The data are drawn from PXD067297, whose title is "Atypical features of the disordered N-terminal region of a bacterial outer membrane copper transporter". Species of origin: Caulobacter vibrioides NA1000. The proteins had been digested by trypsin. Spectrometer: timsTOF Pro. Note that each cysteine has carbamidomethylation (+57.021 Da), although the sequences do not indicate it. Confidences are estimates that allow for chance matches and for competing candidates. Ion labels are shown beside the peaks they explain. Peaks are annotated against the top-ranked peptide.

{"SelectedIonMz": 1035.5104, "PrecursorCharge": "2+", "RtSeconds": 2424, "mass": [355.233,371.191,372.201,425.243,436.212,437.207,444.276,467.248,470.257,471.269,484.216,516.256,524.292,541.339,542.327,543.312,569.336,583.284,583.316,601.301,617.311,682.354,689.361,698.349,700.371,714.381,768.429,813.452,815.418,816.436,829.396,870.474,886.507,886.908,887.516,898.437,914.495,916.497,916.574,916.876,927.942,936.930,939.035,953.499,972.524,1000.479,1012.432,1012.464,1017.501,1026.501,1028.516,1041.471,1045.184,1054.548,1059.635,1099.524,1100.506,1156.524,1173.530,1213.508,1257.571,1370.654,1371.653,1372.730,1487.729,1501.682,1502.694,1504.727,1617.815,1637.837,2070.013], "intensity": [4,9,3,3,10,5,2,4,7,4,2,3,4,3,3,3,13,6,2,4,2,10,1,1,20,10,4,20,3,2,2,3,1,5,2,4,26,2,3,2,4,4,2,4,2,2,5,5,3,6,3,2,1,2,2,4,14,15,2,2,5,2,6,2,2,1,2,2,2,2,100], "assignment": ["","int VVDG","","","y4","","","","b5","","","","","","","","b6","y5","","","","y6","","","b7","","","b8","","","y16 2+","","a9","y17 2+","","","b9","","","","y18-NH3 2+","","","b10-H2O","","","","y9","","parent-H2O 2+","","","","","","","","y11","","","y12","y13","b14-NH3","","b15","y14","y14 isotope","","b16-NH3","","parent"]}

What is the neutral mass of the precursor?
The m/z less the proton mass (1.00728), all multiplied by 2, is 2069.006 Da.

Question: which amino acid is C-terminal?
Arginine, R.

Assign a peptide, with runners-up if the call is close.
VVVDGVMLTGSDQSVFSSSR
Confidence in the match: near certain